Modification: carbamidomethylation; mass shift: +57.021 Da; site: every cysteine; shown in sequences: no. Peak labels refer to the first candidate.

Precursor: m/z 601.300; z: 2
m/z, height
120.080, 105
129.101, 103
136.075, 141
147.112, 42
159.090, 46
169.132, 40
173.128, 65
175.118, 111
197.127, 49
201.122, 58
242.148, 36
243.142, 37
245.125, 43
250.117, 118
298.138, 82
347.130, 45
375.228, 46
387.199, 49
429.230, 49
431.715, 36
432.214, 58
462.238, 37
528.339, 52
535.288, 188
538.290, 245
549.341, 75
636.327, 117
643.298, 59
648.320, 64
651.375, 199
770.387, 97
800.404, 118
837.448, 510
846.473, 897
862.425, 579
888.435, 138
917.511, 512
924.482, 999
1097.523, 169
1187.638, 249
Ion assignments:
175.118,y1
375.228,y3
538.290,y4
651.375,y5
837.448,y6
924.482,y7
245.125,y2-17
347.130,b3-18
250.117,a2
387.199,int SWL
136.075,imm(Y)
159.090,imm(W)
Proposed peptide: NYSWLYLSR 99%
Cleavages seen: 6 of 8; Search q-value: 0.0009
Likely co-fragmented peptide: DTVLALGGGVAPAEVFKR (3+, m/z 600.67): b4 429.230, y4 549.341, y7 846.473, y8 917.511, y12 1187.638

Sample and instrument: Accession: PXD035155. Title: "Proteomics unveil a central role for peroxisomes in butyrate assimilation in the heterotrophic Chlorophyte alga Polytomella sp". The sample comes from Polytomella sp. SAG 198.80. Sample conditions: strain: SAG 198.80; material: cells; medium: HAP medium with acetate (1 gC/L); time: exponential growth phase. Peptides were produced with trypsin as the protease. Acquired on Q Exactive HF.